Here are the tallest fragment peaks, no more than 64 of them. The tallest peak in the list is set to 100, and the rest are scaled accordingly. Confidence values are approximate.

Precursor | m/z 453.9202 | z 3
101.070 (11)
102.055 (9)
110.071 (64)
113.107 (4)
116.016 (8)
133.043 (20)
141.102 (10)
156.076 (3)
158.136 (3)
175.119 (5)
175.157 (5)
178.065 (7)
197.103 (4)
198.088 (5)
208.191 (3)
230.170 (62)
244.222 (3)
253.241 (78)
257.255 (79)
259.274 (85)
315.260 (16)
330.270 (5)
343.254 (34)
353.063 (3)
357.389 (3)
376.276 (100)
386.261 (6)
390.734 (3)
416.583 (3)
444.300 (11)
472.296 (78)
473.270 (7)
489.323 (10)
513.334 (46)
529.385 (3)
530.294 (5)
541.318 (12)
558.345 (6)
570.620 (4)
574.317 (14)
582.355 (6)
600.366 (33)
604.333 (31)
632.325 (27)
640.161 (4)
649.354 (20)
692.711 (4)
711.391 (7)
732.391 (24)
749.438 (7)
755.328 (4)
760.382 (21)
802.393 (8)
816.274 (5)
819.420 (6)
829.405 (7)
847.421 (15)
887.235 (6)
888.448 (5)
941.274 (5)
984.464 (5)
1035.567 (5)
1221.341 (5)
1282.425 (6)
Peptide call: (+229.16)-IEC(+57.02)QSHK(+229.16)
ID confidence: 0.99
Intensity explained: 58%
Annotation: {"y1": 376.28, "b2": 472.30, "imm. H": 110.07, "tag ion": 230.17, "y2": 513.33, "b1": 343.25, "y3": 600.37, "a3": 604.33, "b3": 632.33, "a4": 732.39, "b4": 760.38, "imm. C(cam)": 133.04, "a1": 315.26, "b5": 847.42, "imm. Q": 101.07, "a2": 444.30, "imm. E": 102.06, "b5-H2O": 829.41, "y4-NH3": 711.39, "y3-H2O": 582.36, "a5": 819.42, "b6": 984.46, "y5": 888.45}

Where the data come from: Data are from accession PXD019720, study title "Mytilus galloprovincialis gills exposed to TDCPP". This sample is of Mytilus galloprovincialis origin. Sample conditions: run type: fraction series; material: gills; mixed conditions: control, solvent control (acetone) and TDCPP 10 µg/L at 7 and 28 days; extract: high pH reversed-phase peptide fraction; fraction: fraction 4. Digestion of the proteins employed trypsin. For these measurements the instrument was LTQ Orbitrap Elite.